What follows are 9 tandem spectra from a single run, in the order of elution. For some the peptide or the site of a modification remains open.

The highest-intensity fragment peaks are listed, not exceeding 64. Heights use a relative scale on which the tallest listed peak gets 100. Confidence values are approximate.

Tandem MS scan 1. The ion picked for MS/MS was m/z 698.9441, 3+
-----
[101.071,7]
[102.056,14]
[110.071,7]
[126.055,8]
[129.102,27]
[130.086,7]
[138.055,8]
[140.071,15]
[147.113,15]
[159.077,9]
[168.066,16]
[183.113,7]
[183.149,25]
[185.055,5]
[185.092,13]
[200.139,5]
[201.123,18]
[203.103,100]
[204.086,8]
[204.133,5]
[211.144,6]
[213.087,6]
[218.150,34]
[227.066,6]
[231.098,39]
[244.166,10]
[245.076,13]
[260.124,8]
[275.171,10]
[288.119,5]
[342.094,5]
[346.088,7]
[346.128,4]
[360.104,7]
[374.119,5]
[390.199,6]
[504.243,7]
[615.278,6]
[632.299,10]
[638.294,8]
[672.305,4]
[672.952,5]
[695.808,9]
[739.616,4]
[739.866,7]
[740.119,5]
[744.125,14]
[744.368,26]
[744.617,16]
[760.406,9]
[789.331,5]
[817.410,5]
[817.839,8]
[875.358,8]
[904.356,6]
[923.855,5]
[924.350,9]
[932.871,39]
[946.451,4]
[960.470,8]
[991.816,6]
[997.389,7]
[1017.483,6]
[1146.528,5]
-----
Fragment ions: none made
Proposed sequence: unknown

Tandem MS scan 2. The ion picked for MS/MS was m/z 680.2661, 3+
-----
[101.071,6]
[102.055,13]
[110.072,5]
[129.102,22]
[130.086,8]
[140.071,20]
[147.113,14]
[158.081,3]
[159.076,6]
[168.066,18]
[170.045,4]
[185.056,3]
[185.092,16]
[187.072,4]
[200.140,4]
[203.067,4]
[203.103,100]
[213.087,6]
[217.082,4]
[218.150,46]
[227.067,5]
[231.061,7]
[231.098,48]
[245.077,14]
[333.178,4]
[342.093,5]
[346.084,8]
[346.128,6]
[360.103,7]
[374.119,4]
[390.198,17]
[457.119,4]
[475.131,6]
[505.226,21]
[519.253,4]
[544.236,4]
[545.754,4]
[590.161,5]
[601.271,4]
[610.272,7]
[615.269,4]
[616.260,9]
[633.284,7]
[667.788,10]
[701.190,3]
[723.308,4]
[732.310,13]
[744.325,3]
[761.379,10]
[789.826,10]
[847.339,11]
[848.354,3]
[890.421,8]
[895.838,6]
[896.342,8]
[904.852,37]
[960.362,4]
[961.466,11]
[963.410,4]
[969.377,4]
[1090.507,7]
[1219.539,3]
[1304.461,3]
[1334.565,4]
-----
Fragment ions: 147.113 = y1 | 218.150 = y2 | 333.178 = y3 | 390.198 = y4 | 505.226 = y5 | 633.284 = y6 | 761.379 = y7 | 890.421 = y8 | 961.466 = y9 | 1090.507 = y10 | 545.754 = y10(2+) | 1219.539 = y11 | 610.272 = y11(2+) | 1334.565 = y12 | 667.788 = y12(2+) | 732.310 = y13(2+) | 789.826 = y14(2+) | 847.339 = y15(2+) | 904.852 = y16(2+) | 969.377 = y17(2+) | 231.098 = b2 | 346.128 = b3 | 129.102 = y1-H2O | 130.086 = y1-NH3 | 200.140 = y2-H2O | 615.269 = y6-H2O | 616.260 = y6-NH3 | 601.271 = y11-H2O(2+) | 723.308 = y13-H2O(2+) | 895.838 = y16-H2O(2+) | 896.342 = y16-NH3(2+) | 960.362 = y17-H2O(2+) | 213.087 = b2-H2O | 203.103 = a2 | 159.076 = internal DA-CO | 187.072 = internal DA | 203.067 = internal DD-CO | 217.082 = internal ED-CO | 227.067 = internal ED-H2O | 231.061 = internal DD | 245.077 = internal ED | 342.093 = internal EDD-H2O | 360.103 = internal EDD | 374.119 = internal EDE | 475.131 = internal EDDD | 101.071 = imm Q | 102.055 = imm E
Proposed sequence: TEDDDEDEEAEKQN[Deamidated]GDAK (prob. 99%)
Calculated mass: 2037.7771 Da; Share of listed intensity explained: 84%; From protein: Eukaryotic translation initiation factor 4B (TIF3, P34167); Taxon: Saccharomyces cerevisiae

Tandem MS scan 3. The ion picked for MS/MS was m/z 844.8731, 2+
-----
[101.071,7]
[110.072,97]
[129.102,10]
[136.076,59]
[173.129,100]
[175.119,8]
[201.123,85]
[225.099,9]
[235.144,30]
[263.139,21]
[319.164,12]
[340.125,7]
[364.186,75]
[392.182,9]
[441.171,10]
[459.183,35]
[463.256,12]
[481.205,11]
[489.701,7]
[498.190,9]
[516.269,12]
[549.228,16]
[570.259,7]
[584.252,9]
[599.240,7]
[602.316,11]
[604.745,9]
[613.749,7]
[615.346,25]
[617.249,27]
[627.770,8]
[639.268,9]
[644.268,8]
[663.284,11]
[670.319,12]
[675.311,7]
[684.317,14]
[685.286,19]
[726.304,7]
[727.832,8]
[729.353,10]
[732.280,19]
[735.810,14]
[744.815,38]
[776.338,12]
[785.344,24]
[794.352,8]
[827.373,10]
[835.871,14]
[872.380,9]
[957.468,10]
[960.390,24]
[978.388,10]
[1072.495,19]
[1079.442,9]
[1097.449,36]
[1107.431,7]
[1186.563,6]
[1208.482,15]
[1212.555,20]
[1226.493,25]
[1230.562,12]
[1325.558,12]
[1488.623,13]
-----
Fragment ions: 459.183 = y4 | 617.249 = y6 | 732.280 = y7 | 960.390 = y9 | 1097.449 = y10 | 549.228 = y10(2+) | 1226.493 = y11 | 613.749 = y11(2+) | 1325.558 = y12 | 663.284 = y12(2+) | 1488.623 = y13 | 744.815 = y13(2+) | 794.352 = y14(2+) | 201.123 = b2 | 364.186 = b3 | 463.256 = b4 | 729.353 = b6 | 957.468 = b8 | 1072.495 = b9 | 1230.562 = b11 | 684.317 = b12(2+) | 727.832 = b13(2+) | 785.344 = b14(2+) | 441.171 = y4-H2O | 599.240 = y6-H2O | 1079.442 = y10-H2O | 1208.482 = y11-H2O | 604.745 = y11-H2O(2+) | 735.810 = y13-H2O(2+) | 1212.555 = b11-H2O | 675.311 = b12-H2O(2+) | 776.338 = b14-H2O(2+) | 173.129 = a2 | 835.871 = parent-H2O(2+) | 225.099 = internal HS | 235.144 = internal VY-CO | 263.139 = internal VY | 340.125 = internal HSD | 392.182 = internal YVE | 481.205 = internal VEHD | 110.072 = imm H | 136.076 = imm Y
Proposed sequence: TVYVEHDIDGTHSDT (prob. 99%)
Calculated mass: 1687.7326 Da; Share of listed intensity explained: 82%; From protein: Elongation factor 3A (YEF3, P16521); Taxon: Saccharomyces cerevisiae

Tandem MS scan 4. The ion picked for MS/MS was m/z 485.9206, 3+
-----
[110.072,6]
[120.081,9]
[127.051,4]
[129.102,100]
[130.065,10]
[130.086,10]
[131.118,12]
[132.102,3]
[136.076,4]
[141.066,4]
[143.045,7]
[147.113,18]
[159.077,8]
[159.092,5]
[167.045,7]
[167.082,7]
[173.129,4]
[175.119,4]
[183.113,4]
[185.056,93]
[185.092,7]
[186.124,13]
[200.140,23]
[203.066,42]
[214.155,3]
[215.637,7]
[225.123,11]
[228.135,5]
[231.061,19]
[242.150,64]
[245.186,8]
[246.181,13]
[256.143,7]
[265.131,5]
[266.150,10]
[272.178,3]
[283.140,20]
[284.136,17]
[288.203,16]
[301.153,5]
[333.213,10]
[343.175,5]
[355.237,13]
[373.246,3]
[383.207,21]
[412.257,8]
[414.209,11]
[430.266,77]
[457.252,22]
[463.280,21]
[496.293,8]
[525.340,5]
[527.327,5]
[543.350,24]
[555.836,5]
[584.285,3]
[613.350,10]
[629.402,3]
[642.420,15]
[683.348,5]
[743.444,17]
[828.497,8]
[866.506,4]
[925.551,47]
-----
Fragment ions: 147.113 = y1 | 246.181 = y2 | 333.213 = y3 | 430.266 = y4 | 215.637 = y4(2+) | 543.350 = y5 | 272.178 = y5(2+) | 642.420 = y6 | 828.497 = y7 | 925.551 = y8 | 463.280 = y8(2+) | 527.327 = y9(2+) | 555.836 = y10(2+) | 613.350 = y11(2+) | 231.061 = b2 | 129.102 = y1-H2O | 130.086 = y1-NH3 | 412.257 = y4-H2O | 525.340 = y5-H2O | 203.066 = a2 | 301.153 = internal N[Deamidated]GK | 383.207 = internal PWV | 496.293 = internal PWVL | 159.092 = imm W
Proposed sequence: DDN[Deamidated]GKPWVLPSVK (prob. 99%)
Calculated mass: 1454.7405 Da; Share of listed intensity explained: 50%; From protein: Aspartate aminotransferase, cytoplasmic (AAT2, P23542); Taxon: Saccharomyces cerevisiae

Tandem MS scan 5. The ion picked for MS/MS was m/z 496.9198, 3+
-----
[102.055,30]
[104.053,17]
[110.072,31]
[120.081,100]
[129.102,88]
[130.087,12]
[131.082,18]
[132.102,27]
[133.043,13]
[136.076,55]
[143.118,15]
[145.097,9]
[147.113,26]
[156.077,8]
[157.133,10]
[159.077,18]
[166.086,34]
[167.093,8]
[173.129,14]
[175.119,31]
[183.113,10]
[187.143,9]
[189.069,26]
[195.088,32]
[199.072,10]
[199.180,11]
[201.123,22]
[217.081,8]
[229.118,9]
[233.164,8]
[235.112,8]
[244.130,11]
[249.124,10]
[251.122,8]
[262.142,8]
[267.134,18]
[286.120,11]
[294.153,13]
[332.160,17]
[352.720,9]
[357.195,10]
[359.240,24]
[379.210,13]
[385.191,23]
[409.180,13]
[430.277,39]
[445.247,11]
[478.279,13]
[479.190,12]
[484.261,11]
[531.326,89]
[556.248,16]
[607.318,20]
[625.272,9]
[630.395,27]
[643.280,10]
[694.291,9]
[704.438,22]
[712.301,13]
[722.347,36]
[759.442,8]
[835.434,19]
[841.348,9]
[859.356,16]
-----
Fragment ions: 175.119 = y1 | 359.240 = y3 | 430.277 = y4 | 531.326 = y5 | 630.395 = y6 | 759.442 = y7 | 195.088 = b2 | 294.153 = b3 | 409.180 = b4 | 556.248 = b5 | 643.280 = b6 | 859.356 = b8 | 625.272 = b6-H2O | 712.301 = b7-H2O | 841.348 = b8-H2O | 167.093 = a2 | 244.130 = internal TAA | 102.055 = imm E | 110.072 = imm H | 120.081 = imm F
Proposed sequence: GHVDFSSEVTAALR (prob. 99%)
Calculated mass: 1487.7369 Da; Share of listed intensity explained: 41%; From protein: Elongation factor 2 (EFT1, P32324); Taxon: Saccharomyces cerevisiae

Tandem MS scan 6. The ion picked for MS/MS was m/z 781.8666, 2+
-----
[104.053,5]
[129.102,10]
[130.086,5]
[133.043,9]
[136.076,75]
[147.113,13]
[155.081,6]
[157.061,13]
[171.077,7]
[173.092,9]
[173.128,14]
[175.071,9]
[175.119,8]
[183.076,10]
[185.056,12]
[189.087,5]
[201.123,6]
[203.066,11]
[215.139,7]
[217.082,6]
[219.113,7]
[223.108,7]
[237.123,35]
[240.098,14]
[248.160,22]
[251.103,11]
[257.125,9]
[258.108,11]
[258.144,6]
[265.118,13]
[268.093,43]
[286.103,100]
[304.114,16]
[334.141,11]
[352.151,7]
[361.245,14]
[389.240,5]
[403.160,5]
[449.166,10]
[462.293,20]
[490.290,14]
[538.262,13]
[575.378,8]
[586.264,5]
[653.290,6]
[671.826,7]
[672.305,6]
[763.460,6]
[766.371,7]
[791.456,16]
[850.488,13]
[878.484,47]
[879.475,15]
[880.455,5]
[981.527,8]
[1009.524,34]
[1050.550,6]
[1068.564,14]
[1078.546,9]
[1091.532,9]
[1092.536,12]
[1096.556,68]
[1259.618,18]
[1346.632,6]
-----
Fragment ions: 147.113 = y1 | 248.160 = y2 | 361.245 = y3 | 462.293 = y4 | 575.378 = y5 | 791.456 = y7 | 878.484 = y8 | 1009.524 = y9 | 1096.556 = y10 | 1259.618 = y11 | 203.066 = b2 | 304.114 = b3 | 129.102 = y1-H2O | 130.086 = y1-NH3 | 1078.546 = y10-H2O | 671.826 = y12-H2O(2+) | 185.056 = b2-H2O | 286.103 = b3-H2O | 449.166 = b4-H2O | 175.071 = a2 | 171.077 = internal ST-H2O | 189.087 = internal ST | 215.139 = internal TL | 217.082 = internal S[Formyl]T | 223.108 = internal YS-CO | 237.123 = internal TY-CO | 251.103 = internal YS | 265.118 = internal TY | 334.141 = internal STY-H2O | 352.151 = internal STY | 104.053 = imm M | 136.076 = imm Y
Proposed sequence: DSTYSMSS[Formyl]TLTLTK (prob. 40%); alternatively DSTYSMS[Formyl]STLTLTK (prob. 25%); alternatively DSTYSMSST[Formyl]LTLTK (prob. 20%)
The site of the modification is ambiguous.

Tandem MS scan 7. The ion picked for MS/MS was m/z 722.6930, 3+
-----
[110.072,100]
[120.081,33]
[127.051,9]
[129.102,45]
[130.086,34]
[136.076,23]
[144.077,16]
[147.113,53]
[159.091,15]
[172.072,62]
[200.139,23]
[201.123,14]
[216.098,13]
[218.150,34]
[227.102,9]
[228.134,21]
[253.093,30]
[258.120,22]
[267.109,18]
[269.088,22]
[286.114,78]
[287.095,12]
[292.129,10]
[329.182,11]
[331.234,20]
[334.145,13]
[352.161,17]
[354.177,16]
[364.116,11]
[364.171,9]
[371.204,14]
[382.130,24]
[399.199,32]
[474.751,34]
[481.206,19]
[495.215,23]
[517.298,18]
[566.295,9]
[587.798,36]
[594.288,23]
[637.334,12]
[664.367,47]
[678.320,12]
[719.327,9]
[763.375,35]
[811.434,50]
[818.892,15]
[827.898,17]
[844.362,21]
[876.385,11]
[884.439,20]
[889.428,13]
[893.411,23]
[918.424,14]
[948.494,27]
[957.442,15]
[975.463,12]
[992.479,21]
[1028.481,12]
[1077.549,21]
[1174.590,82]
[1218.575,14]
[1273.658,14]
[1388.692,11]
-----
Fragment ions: 147.113 = y1 | 218.150 = y2 | 331.234 = y3 | 517.298 = y5 | 664.367 = y6 | 811.434 = y7 | 948.494 = y8 | 474.751 = y8(2+) | 1174.590 = y10 | 587.798 = y10(2+) | 1273.658 = y11 | 637.334 = y11(2+) | 1388.692 = y12 | 763.375 = y13(2+) | 827.898 = y14(2+) | 884.439 = y15(2+) | 172.072 = b2 | 286.114 = b3 | 399.199 = b4 | 893.411 = b8 | 992.479 = b9 | 1218.575 = b11 | 678.320 = b12(2+) | 918.424 = b16(2+) | 129.102 = y1-H2O | 130.086 = y1-NH3 | 200.139 = y2-H2O | 201.123 = y2-NH3 | 818.892 = y14-H2O(2+) | 269.088 = b3-NH3 | 876.385 = b8-NH3 | 144.077 = a2 | 258.120 = a3 | 371.204 = a4 | 227.102 = internal PE | 228.134 = internal NI | 253.093 = internal HD | 267.109 = internal EH | 352.161 = internal HDV | 481.206 = internal EHDV | 110.072 = imm H | 120.081 = imm F
Proposed sequence: NGNIIEHDVPEHFFGELAK (prob. 99%)
Calculated mass: 2165.0542 Da; Share of listed intensity explained: 79%; From protein: Elongation factor 3A (YEF3, P16521); Taxon: Saccharomyces cerevisiae

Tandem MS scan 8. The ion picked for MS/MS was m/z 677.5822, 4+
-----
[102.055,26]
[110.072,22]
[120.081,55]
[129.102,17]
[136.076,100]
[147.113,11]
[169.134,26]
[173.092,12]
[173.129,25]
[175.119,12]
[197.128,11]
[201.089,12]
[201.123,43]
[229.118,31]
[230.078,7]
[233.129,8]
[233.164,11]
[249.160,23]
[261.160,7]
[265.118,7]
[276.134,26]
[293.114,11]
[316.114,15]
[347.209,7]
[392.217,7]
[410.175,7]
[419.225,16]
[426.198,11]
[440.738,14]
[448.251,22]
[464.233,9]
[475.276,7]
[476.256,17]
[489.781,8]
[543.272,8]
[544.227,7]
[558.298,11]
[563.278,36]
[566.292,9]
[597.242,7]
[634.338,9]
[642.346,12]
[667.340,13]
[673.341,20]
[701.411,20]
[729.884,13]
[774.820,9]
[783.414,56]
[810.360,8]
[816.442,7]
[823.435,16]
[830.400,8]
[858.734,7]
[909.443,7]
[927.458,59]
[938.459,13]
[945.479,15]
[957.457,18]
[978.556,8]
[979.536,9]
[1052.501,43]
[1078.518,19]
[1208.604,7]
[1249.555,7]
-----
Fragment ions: 147.113 = y1 | 701.411 = y6 | 816.442 = y7 | 945.479 = y8 | 558.298 = y10(2+) | 673.341 = y12(2+) | 729.884 = y13(2+) | 543.272 = b5 | 642.346 = b6 | 957.457 = b9 | 1249.555 = b11 | 129.102 = y1-H2O | 927.458 = y8-H2O | 464.233 = y8-H2O(2+) | 316.114 = internal EGE | 102.055 = imm E | 120.081 = imm F | 136.076 = imm Y
Proposed sequence: KGVEEVEGEYELTEAVEDGPRPFK (prob. 90%)
Calculated mass: 2706.3025 Da; Share of listed intensity explained: 38%; From protein: Large ribosomal subunit protein uL18 (RPL5, P26321); Taxon: Saccharomyces cerevisiae

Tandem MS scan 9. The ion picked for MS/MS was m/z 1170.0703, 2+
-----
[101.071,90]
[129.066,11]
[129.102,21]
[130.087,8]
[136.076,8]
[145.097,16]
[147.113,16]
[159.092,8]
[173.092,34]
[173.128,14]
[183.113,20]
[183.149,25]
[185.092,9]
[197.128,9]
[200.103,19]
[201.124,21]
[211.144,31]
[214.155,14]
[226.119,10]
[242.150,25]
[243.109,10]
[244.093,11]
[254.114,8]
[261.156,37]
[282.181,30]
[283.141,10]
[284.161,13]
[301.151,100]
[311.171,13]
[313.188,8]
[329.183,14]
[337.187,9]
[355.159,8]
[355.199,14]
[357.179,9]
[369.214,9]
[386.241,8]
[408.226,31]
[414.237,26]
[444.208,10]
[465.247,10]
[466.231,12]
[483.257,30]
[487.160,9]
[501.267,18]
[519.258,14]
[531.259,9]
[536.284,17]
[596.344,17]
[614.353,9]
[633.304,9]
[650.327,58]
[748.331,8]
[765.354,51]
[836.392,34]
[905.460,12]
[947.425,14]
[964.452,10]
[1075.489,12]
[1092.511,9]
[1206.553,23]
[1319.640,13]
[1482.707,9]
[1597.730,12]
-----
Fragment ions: 147.113 = y1 | 261.156 = y2 | 408.226 = y3 | 536.284 = y4 | 650.327 = y5 | 765.354 = y6 | 836.392 = y7 | 964.452 = y8 | 1092.511 = y9 | 1206.553 = y10 | 1319.640 = y11 | 1482.707 = y12 | 1597.730 = y13 | 173.092 = b2 | 301.151 = b3 | 414.237 = b4 | 501.267 = b5 | 614.353 = b6 | 129.102 = y1-H2O | 130.087 = y1-NH3 | 519.258 = y4-NH3 | 633.304 = y5-NH3 | 748.331 = y6-NH3 | 947.425 = y8-NH3 | 1075.489 = y9-NH3 | 283.141 = b3-H2O | 483.257 = b5-H2O | 596.344 = b6-H2O | 145.097 = a2 | 386.241 = a4 | 173.128 = internal LS-CO | 183.113 = internal LS-H2O | 200.103 = internal AQ | 201.124 = internal LS | 214.155 = internal QL-CO | 242.150 = internal QL | 243.109 = internal NQ | 244.093 = internal QD | 311.171 = internal QLS-H2O | 313.188 = internal AQL | 329.183 = internal QLS | 357.179 = internal LQD | 444.208 = internal SLQD | 101.071 = imm Q | 136.076 = imm Y
Proposed sequence: TAQLSLQDYLNQQAN[Deamidated]NQFNK (prob. 95%)
Calculated mass: 2338.1190 Da; Share of listed intensity explained: 80%; From protein: Suppressor protein STM1 (STM1, P39015); Taxon: Saccharomyces cerevisiae

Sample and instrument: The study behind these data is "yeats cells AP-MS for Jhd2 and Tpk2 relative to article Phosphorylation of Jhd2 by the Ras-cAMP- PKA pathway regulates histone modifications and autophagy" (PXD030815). Source organism: Saccharomyces cerevisiae. Experimental condition: material: affinity-purified protein complexes from cell lysate; medium: YPD rich medium; time: grown to OD600 1.0; extract: anti-FLAG or IgG bead affinity purification, on-bead trypsin digest. The sample was digested using trypsin. Mass spectrometer Q Exactive HF, fragmentation HCD.